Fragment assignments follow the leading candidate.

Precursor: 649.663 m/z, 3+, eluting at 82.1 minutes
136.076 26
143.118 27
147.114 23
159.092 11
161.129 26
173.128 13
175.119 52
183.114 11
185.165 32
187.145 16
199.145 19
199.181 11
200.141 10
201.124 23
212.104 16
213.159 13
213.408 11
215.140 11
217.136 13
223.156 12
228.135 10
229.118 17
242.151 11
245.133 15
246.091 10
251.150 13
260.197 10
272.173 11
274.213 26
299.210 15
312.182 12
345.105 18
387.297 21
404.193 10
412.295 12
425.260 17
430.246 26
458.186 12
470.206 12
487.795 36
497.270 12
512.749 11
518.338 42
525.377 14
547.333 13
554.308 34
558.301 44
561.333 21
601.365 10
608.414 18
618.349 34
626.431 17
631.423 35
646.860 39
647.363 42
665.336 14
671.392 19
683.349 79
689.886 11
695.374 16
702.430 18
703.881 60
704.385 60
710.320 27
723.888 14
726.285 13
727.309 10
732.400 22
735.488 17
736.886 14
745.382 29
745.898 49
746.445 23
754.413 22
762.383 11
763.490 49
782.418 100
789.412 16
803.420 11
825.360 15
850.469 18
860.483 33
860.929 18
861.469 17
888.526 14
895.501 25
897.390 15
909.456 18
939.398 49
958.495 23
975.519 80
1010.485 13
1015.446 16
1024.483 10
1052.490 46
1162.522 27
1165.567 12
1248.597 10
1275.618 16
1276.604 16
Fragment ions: y(1) = 175.119, b(2) = 246.091, y(2) = 312.182, y(3) = 425.260, b(8)²⁺ = 470.206, y(4) = 554.308, y(5)-H2O = 665.336, y(5) = 683.349, b(6) = 726.285, y(6) = 782.418, b(7) = 825.360, y(7) = 895.501, b(8) = 939.398, b(9) = 1052.490, b(10) = 1165.567
Candidate peptides:
#1 MNVDHEVNLLVEEIHR [very high, 99%]
Elemental formula: C83H135N25O27S | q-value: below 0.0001 | Source protein: Costars family protein ABRACL (ABRACL, Q9P1F3) | Species: Homo sapiens | Observed mass: 1945.967 Da

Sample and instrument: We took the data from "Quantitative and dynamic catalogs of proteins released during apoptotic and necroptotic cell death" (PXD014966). The material is from Homo sapiens. The sample: time: 7 h; method: label-free. Cleaved with trypsin. For these spectra the fragmentation method was HCD.